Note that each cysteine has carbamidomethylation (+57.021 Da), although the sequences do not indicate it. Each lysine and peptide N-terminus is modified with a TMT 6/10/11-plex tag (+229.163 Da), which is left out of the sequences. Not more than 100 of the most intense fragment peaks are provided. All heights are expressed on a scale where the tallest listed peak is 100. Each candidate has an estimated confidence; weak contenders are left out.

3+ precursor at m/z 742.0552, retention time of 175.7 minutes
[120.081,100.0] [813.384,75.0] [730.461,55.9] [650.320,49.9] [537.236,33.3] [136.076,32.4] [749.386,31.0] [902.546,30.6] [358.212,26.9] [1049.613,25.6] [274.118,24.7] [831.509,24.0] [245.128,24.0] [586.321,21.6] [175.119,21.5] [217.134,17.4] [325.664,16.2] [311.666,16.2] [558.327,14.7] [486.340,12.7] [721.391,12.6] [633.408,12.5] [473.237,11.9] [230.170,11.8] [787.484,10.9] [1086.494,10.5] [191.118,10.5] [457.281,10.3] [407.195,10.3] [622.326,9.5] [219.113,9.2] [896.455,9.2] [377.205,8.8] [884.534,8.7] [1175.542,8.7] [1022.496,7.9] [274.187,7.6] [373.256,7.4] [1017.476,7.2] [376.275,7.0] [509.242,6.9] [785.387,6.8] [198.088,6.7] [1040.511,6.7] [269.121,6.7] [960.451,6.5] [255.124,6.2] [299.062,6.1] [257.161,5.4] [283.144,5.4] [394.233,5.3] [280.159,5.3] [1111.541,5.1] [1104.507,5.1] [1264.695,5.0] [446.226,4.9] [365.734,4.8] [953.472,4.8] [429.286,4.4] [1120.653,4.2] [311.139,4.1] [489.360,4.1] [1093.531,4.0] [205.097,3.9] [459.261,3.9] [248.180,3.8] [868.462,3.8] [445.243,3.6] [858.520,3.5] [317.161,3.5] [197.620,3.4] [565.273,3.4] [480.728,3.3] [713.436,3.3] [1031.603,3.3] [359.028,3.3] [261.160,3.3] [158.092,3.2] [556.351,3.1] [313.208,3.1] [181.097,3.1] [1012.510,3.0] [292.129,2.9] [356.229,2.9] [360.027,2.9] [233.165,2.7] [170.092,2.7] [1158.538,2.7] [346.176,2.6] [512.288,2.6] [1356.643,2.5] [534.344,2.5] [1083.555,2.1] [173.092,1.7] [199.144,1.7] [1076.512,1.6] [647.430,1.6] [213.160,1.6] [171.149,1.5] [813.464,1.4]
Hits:
- M(ox)CLYFGSAFATPFLVVR [almost certain]
Modified residues: oxidation on M1 | Chemical formula: C102[13C]4H159N22[15N]O25S2 | Error: +0.6 ppm | Explained intensity: 80% | Cleavages seen: 16 of 16 | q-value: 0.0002 | Protein match: Cytochrome c oxidase subunit 7C, mitochondrial (COX7C, P15954) | Residues: 41-57 | Order not shown by the fragments: none
Annotation:
- 120.081: imm. F
- 136.076: imm. Y
- 158.092: y(1)-NH3
- 171.149: int VV-CO
- 173.092: int AT
- 175.119: y(1)
- 191.118: int AF-CO
- 199.144: int VV
- 205.097: int FG
- 213.160: int LV
- 217.134: int PF-CO
- 219.113: int AF
- 230.170: whole tag
- 233.165: int FL-CO
- 245.128: int PF
- 257.161: y(2)-NH3
- 261.160: int FL
- 274.118: int FGS-H2O
- 274.187: y(2)
- 283.144: int YF-CO
- 292.129: int FGS
- 311.139: int YF
- 346.176: int TPF
- 356.229: y(3)-NH3
- 358.212: int PFL
- 365.734: y(6)^2
- 373.256: y(3)
- 377.205: b(1)
- 457.281: int PFLV
- 459.261: int TPFL
- 473.237: b(2)-CH4SO
- 486.340: y(4)
- 509.242: a(2)
- 537.236: b(2)
- 556.351: int PFLVV
- 586.321: b(3)-CH4SO
- 622.326: a(3)
- 633.408: y(5)
- 650.320: b(3)
- 713.436: y(6)-NH3
- 730.461: y(6)
- 749.386: b(4)-CH4SO
- 785.387: a(4)
- 813.384: b(4)
- 831.509: y(7)
- 884.534: y(8)-H2O
- 896.455: b(5)-CH4SO
- 902.546: y(8)
- 953.472: b(6)-CH4SO
- 960.451: b(5)
- 1017.476: b(6)
- 1031.603: y(9)-H2O
- 1040.511: b(7)-CH4SO
- 1049.613: y(9)
- 1076.512: a(7)
- 1086.494: b(7)-H2O
- 1104.507: b(7)
- 1111.541: b(8)-CH4SO
- 1120.653: y(10)
- 1175.542: b(8)
- 1264.695: y(12)

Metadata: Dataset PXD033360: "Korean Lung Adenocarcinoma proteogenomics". Material from Homo sapiens was analysed. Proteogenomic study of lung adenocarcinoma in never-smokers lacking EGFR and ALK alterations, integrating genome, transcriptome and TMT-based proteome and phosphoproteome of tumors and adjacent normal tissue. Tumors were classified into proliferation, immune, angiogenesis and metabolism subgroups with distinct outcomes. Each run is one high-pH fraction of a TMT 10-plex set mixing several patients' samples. The sample: material: lung tissue; clinical group: never-smoker lung adenocarcinoma without EGFR or ALK alteration; extract: tryptic peptides, high-pH reversed-phase fraction, global proteome; fraction: 3. Proteins were subjected to digestion with trypsin. Instrument used: Q Exactive. Fragmentation used: HCD.